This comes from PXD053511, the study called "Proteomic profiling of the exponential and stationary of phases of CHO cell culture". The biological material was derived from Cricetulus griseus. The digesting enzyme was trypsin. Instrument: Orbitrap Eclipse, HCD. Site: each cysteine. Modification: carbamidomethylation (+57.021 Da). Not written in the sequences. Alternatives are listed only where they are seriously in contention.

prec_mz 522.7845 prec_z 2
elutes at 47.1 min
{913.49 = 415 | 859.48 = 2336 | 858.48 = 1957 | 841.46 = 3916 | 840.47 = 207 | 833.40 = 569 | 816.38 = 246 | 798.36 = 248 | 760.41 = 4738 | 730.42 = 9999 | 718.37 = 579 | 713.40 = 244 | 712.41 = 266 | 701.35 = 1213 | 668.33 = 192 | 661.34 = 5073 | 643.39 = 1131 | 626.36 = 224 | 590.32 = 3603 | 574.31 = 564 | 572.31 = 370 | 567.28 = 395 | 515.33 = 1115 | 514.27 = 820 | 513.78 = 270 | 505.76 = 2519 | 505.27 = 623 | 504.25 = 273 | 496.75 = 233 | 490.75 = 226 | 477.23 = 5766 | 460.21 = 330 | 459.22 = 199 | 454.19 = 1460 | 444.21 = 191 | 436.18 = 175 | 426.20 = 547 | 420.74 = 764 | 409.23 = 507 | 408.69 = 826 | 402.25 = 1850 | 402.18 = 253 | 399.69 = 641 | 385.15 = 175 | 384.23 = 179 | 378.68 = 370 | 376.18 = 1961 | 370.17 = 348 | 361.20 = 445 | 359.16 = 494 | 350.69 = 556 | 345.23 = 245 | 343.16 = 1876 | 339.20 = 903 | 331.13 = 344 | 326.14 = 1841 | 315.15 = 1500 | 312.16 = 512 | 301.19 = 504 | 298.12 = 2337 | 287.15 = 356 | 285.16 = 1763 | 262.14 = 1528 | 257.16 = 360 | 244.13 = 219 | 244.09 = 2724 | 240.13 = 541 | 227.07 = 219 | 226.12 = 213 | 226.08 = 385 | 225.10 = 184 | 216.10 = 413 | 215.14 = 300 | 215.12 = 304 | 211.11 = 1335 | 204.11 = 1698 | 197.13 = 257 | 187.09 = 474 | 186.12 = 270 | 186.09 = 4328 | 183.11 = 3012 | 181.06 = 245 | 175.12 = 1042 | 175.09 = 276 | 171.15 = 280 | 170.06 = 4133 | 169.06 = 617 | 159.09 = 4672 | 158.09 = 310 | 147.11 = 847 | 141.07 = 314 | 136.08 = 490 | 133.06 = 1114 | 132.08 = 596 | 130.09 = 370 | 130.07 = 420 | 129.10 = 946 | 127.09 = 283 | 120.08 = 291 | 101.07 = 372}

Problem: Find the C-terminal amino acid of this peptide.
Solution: The residue is arginine (R).

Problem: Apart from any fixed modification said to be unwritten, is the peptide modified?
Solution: No, nothing to report.

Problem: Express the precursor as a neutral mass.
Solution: 1043.554 Da; that is (m/z − 1.00728) times 2.

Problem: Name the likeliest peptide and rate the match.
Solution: ANVVSNVWR (0.90)

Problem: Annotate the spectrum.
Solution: {"175.12": "y1", "361.20": "y2", "574.31": "y4", "661.34": "y5", "760.41": "y6", "859.48": "y7", "186.09": "b2", "285.16": "b3", "384.23": "b4", "169.06": "b2-NH3", "158.09": "a2", "257.16": "a3", "513.78": "parent-H2O 2+", "514.27": "parent-NH3 2+", "159.09": "imm(W)"}
Another precursor seems to contribute: WQSQLGGLR, 2+, precursor 522.78. Ions: b2 315.15, y3 345.23, b3 402.18, y4 402.25, y5 515.33, y6 643.39, y7 730.42, y8 858.48